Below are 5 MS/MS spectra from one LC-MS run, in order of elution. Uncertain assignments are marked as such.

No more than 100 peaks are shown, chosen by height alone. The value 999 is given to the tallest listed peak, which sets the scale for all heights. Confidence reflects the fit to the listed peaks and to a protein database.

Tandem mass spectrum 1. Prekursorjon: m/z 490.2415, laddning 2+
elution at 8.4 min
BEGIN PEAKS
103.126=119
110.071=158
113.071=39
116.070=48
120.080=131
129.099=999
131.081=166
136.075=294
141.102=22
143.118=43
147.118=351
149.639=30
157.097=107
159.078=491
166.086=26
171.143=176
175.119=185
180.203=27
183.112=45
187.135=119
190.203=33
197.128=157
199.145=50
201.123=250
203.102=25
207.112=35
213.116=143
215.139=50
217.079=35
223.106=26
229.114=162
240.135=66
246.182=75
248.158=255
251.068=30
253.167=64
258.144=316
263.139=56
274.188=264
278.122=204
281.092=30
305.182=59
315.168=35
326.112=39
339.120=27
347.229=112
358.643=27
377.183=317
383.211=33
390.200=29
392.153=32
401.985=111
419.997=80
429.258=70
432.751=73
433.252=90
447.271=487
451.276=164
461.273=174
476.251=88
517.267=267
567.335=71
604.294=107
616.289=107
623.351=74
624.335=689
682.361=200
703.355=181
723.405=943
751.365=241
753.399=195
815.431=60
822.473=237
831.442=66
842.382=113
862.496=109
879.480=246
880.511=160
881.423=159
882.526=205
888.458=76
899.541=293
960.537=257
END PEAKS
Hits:
1. VEFSPDGTK (0.60)
Explained peaks: 248.16 y2, 305.18 y3, 517.27 y5, 604.29 y6, 751.37 y7, 229.11 b2, 201.12 a2, 120.08 imm. F

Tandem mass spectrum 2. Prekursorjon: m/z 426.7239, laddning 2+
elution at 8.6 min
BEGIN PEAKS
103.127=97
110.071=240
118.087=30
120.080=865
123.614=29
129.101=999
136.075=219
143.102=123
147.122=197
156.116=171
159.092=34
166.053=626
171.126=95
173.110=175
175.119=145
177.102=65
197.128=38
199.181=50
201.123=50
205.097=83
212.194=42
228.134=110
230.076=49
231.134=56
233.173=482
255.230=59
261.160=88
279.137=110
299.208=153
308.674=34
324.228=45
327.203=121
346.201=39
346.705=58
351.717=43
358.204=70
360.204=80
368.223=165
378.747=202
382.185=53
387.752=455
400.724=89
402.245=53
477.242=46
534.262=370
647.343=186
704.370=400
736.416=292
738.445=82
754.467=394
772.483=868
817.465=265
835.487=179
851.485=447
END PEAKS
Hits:
1. FGLGNSTR with an M+1 precursor (0.85)
Explained peaks: 175.12 y1, 477.24 y4, 534.26 y5, 647.34 y6, 704.37 y7, 205.10 b2, 177.10 a2, 228.13 int(GLG), 120.08 imm. F

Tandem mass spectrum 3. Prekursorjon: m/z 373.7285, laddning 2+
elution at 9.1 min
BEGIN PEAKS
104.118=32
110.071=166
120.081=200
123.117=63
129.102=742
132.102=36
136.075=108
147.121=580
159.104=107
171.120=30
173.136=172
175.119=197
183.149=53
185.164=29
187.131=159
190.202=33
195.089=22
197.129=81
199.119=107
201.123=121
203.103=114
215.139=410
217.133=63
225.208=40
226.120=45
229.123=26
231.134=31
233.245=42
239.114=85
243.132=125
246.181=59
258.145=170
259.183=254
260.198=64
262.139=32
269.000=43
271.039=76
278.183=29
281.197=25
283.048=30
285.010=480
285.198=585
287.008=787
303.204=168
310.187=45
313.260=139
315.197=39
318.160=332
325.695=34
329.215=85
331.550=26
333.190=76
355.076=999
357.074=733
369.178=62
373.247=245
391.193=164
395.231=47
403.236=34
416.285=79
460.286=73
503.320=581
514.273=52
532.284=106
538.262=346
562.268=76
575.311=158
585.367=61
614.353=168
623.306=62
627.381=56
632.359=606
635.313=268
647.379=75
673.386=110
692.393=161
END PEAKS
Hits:
1. LESLGVK with an M+1 precursor (0.98)
Explained peaks: 246.18 y2, 303.20 y3, 416.29 y4, 503.32 y5, 632.36 y6, 243.13 b2, 129.10 y1-18, 614.35 y6-18, 215.14 a2

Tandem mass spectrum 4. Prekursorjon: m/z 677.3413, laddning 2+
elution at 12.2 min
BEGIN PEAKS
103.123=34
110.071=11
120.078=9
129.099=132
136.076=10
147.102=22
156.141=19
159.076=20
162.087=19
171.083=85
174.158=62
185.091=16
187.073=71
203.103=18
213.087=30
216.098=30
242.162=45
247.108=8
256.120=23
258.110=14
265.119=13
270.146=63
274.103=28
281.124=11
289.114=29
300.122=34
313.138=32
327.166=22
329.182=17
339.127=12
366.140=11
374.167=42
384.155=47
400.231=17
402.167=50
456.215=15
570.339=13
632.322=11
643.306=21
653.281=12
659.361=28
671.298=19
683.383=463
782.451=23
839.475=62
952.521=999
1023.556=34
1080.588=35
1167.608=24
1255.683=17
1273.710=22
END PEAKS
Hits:
1. GESGAP[+15.9949]GVP[+15.9949]GIAGPR (0.90)
Explained peaks: 400.23 y4, 570.34 y6, 683.38 y7, 782.45 y8, 839.48 y9, 952.52 y10, 1023.56 y11, 1080.59 y12, 1167.61 y13, 187.07 b2, 274.10 b3, 402.17 b5, 671.30 b8, 384.16 b5-18, 653.28 b8-18, 159.08 a2, 374.17 a5, 643.31 a8, 185.09 int(AP[+15.9949]), 216.10 int(SGA), 270.15 int(P[+15.9949]GV), 327.17 int(GVP[+15.9949]G)

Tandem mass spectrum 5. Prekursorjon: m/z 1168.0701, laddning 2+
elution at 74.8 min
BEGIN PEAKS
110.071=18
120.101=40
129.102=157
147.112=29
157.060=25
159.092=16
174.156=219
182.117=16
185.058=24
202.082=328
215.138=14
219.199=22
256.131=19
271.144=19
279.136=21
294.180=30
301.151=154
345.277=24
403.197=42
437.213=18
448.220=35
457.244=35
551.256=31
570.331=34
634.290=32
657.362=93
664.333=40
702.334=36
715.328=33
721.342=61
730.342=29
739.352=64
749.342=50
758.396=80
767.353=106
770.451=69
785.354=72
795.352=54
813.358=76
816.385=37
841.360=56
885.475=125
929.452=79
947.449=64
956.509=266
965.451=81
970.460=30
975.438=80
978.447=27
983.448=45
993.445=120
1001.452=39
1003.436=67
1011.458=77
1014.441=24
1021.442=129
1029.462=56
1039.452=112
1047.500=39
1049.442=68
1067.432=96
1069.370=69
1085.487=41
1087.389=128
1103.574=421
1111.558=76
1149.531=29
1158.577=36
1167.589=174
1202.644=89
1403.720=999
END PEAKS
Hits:
1. EDEQLRGITM[+15.9949]ESSAISLYFK with an M+2 precursor (0.75)
Explained peaks: 147.11 y1, 294.18 y2, 457.24 y3, 570.33 y4, 657.36 y5, 770.45 y6, 129.10 y1-18, 1011.46 b18-18^2, 1085.49 b19-17^2, 1158.58 parent-17^2

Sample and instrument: The enzyme used for digestion was trypsin.